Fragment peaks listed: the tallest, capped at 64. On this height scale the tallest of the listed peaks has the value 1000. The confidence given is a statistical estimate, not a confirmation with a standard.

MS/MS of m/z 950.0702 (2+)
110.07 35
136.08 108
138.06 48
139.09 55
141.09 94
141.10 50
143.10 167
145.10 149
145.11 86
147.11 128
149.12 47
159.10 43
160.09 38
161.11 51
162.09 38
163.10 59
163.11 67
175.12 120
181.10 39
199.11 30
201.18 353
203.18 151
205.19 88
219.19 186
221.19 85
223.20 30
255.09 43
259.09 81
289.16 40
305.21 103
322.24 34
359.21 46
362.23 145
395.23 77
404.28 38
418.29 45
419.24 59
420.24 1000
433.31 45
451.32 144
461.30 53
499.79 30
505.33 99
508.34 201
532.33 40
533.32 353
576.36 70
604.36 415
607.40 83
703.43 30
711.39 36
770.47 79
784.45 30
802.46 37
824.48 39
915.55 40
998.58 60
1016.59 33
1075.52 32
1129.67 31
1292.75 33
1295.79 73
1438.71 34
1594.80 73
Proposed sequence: (itraq8)-DIAPTLTLYVGK(itraq8) [99%]
Chemical formula: C74[13C]14H147N19[15N]2O24 | Monoisotopic mass: 1898.1338 Da | Precursor mass error: -4.2 ppm | Share of listed intensity explained: 47% | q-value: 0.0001 | Neutral mass: 1898.126 Da | Residues the ladder does not order: P4-T5
What each peak is: 136.08 -> imm. Y; 181.10 -> internal-PT-H2O; 199.11 -> internal-PT; 420.24 -> b1; 451.32 -> y1; 505.33 -> a2; 508.34 -> y2; 533.32 -> b2; 576.36 -> a3; 604.36 -> b3; 607.40 -> y3; 770.47 -> y4; 784.45 -> b5-H2O; 802.46 -> b5; 915.55 -> b6; 998.58 -> b7-H2O; 1016.59 -> b7; 1129.67 -> b8; 1292.75 -> b9; 1295.79 -> y9

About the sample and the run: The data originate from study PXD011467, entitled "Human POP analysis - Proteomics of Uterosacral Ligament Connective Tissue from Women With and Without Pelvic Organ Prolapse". The biological source of the sample is Homo sapiens. Sample details: material: uterosacral ligament connective tissue. Protease for the digest: trypsin. Instrument = Q Exactive.